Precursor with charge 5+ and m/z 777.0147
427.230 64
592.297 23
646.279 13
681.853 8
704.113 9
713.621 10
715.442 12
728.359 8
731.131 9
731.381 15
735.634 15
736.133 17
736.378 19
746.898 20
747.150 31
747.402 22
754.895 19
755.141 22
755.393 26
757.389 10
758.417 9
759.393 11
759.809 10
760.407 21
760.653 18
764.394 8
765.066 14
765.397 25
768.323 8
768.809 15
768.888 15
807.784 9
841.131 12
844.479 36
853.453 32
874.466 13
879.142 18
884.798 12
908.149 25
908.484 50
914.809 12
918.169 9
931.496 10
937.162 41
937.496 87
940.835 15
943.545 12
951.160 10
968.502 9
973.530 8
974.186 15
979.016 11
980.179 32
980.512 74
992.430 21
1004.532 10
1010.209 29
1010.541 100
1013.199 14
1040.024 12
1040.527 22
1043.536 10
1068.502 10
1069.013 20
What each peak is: y7^2 at 427.230; b7 at 715.442; b8 at 844.479; y7 at 853.453; y15-17^2 at 874.466; y23^3 at 879.142; y24^3 at 908.149; y24^3 isotope at 908.484; y25^3 at 937.162; y25^3 isotope at 937.496; b9 at 943.545; y26^3 at 980.179; y26^3 isotope at 980.512; b28^3 at 1010.209; b28^3 isotope at 1010.541; y27^3 at 1013.199
Leading candidate: TGKTITLEVESSDTIENVKAKIQDKEGIPPDQQRL, 0.60

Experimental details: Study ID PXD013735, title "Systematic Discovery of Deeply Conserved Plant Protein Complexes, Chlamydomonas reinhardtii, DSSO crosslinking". This one is from Chlamydomonas reinhardtii. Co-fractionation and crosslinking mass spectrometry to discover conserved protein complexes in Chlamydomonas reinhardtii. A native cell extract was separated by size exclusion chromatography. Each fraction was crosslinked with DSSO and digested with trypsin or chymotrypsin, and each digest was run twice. The sample: run type: fraction series; strain: UTEX 90; material: whole-cell native extract; treatment: DSSO crosslinking (0.5 mM, 1 hour); extract: size exclusion chromatography fraction of native extract; fraction: SEC fraction 15. The sample was digested using chymotrypsin. These are CID spectra acquired on Orbitrap Fusion Lumos.